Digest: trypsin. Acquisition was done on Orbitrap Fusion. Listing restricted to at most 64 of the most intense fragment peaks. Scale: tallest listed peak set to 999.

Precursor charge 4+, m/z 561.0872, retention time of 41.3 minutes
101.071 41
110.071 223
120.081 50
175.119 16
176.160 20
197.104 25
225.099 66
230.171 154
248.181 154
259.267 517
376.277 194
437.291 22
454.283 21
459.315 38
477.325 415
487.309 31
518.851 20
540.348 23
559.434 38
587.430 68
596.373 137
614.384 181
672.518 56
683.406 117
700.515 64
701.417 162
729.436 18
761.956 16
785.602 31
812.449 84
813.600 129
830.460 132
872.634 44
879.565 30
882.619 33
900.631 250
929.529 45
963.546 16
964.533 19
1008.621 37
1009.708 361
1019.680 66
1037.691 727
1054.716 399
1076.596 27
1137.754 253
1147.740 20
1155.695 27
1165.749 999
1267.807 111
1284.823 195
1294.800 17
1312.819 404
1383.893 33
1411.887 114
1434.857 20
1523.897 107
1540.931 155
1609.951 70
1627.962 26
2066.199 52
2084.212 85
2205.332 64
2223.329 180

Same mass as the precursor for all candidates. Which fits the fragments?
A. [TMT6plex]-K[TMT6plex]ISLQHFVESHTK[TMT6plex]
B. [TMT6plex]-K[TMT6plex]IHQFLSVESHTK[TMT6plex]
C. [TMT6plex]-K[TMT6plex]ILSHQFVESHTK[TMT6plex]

C ([TMT6plex]-K[TMT6plex]ILSHQFVESHTK[TMT6plex]). Per candidate, the matched b and y ions number 15 for A, 12 for B and 17 for C.

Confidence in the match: 0.99
Ion assignments: y1 = 376.277, y2 = 477.325, y3 = 614.384, y4 = 701.417, y5 = 830.460, y6 = 929.529, y7 = 1076.596, b1 = 587.430, b2 = 700.515, b3 = 813.600, b4 = 900.631, b5 = 1037.691, b6 = 1165.749, b7 = 1312.819, b8 = 1411.887, b9 = 1540.931, b10 = 1627.962, y2-H2O = 459.315, y3-H2O = 596.373, y4-H2O = 683.406, y5-H2O = 812.449, b4-H2O = 882.619, b5-H2O = 1019.680, b6-H2O = 1147.740, b7-H2O = 1294.800, b9-NH3 = 1523.897, b9-H2O 2+ = 761.956, b10-H2O = 1609.951, a1 = 559.434, a2 = 672.518, a3 = 785.602, a4 = 872.634, a6 = 1137.754, a7 = 1284.823, a8 = 1383.893, int. SH-CO = 197.104, int. SH = 225.099, Q immonium = 101.071, H immonium = 110.071, F immonium = 120.081, cleaved tag = 230.171